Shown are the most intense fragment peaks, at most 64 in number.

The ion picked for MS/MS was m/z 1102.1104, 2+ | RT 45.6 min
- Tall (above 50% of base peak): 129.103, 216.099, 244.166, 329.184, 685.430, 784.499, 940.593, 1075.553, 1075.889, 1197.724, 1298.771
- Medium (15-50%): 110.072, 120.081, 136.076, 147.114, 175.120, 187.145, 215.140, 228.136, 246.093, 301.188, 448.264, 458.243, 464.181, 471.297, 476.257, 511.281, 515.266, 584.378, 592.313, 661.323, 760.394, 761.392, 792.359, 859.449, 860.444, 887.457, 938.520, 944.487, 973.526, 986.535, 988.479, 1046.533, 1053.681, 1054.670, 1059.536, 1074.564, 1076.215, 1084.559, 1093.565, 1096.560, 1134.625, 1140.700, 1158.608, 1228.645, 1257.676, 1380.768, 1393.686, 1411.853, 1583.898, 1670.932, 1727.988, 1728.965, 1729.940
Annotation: imm(F) (120.081); y1-H2O (129.103); y1 (147.114); int LT-CO (187.145); int LT (215.140); b3 (216.099); int LN (228.136); y2 (244.166); a4 (301.188); b4 (329.184); b5-H2O (458.243); y4 (471.297); b5 (476.257); b6-H2O (515.266); y5 (584.378); y6 (685.430); y7 (784.499); b9 (792.359); y9 (940.593); b11-H2O (988.479); y10 (1053.681); y11 (1140.700); y12 (1197.724); y13 (1298.771); y14 (1411.853); y16 (1583.898); y17 (1670.932); y18 (1727.988)
Top hit: TGGLFGSGDLTGSIGVVTLNLPK 99%
PTMs: none | Molecular formula: C98H163N25O32 | Calculated mass: 2202.1896 Da | Precursor mass error: +7.6 ppm | Protein: Anaerobic ribonucleoside-triphosphate reductase, putative (DVU_2947, Q727A8) | Measured neutral mass: 2202.206 Da | Order not shown by the fragments: T1-G3, G8-D9, G15-V16, N20-L21
Looks chimeric with: SVPDRPGVAAAIFVPLSTNGVVVDMIVQNPSR/3 at m/z 1102.60, with y1 (175.120); y9 (1059.536); y10 (1158.608); y11 (1257.676); b14 (1380.768)

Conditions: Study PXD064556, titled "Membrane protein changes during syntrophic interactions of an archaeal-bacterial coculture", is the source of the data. The study covers Nitratidesulfovibrio vulgaris str. Hildenborough and Methanococcus maripaludis S2. Proteins were cut into peptides with trypsin. Instrument = Orbitrap Exploris 480; fragmentation = HCD.